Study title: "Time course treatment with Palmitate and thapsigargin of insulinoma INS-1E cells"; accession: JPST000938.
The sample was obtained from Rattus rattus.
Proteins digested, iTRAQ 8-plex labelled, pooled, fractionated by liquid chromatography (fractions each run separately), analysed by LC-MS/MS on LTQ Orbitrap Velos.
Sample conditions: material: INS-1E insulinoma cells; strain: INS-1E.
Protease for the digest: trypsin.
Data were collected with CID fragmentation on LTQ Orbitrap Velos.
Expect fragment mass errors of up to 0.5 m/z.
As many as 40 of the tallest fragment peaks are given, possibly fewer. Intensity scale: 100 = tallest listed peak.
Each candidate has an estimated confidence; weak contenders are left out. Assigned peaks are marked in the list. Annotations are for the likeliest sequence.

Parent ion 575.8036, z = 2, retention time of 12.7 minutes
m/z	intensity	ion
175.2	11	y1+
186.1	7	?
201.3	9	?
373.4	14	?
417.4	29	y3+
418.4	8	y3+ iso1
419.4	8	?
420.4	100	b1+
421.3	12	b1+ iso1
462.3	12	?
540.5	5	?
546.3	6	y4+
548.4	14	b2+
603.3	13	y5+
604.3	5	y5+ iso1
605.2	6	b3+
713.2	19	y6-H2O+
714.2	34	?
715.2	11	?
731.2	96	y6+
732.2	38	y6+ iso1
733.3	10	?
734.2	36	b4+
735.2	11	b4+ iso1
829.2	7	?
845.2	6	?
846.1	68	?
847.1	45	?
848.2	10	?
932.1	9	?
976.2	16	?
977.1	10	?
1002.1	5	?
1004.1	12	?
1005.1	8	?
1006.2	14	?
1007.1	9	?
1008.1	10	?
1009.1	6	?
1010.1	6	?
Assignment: [iTRAQ8plex]-DQGELER [almost certain, 99%]
PTMs: an iTRAQ 8-plex tag on the N-terminus
Elemental formula: C40[13C]7H79N14[15N]O18
Theoretical neutral mass: 1149.5933 Da
Explained intensity: 54%
Bond coverage: 5 of 6
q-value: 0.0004
Neutral mass: 1149.593 Da